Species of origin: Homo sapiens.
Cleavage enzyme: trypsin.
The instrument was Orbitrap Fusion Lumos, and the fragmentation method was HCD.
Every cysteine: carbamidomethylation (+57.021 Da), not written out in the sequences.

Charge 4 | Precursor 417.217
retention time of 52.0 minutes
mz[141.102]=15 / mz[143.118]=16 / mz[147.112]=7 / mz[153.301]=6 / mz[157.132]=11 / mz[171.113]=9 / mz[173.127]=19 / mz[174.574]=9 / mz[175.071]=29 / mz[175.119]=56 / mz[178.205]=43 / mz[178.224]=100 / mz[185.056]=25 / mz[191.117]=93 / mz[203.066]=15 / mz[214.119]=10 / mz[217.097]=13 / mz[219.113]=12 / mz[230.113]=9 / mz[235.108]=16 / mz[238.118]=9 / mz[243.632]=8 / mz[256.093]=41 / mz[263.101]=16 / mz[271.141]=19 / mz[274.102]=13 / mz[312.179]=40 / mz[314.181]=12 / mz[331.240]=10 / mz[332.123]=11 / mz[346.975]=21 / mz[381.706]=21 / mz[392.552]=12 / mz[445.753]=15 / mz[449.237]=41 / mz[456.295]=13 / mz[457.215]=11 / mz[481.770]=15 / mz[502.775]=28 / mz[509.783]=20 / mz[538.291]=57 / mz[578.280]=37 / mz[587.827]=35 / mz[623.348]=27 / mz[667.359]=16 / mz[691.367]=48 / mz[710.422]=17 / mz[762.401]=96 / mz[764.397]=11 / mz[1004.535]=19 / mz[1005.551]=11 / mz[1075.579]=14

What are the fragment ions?
175.119 is y1+ +R, 312.179 is y2+ +H, 449.237 is y3+ +H, 578.280 is y4+ +E, 691.367 is y5+ +L, 762.401 is y6+ +A, 381.706 is y6++, 1004.535 is y7+ +K(gg), 502.775 is y7++, 1075.579 is y8+ +A, 538.291 is y8++, 587.827 is y9++ +V, 623.348 is y10++ +A, 219.113 is b2+ +AF, 191.117 is a2+, 143.118 is int AV-CO, 171.113 is int AV, 175.071 is int DS-CO, 185.056 is int DS-H2O, 203.066 is int DS, 235.108 is int FD-CO, 256.093 is int DSA-H2O, 263.101 is int FD, 274.102 is int DSA, 314.181 is int AK(gg)

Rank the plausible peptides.
AFDSAVAK(gg)ALEHHR (almost certain)

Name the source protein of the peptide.
MICOS complex subunit MIC60 (IMMT, Q16891), residues 444 to 457.

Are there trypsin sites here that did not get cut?
Missed cleavages: none.

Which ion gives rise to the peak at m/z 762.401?
Ion: y6+. m/z: 762.401. Corresponds to the last 6 residues (ALEHHR), charge 1+.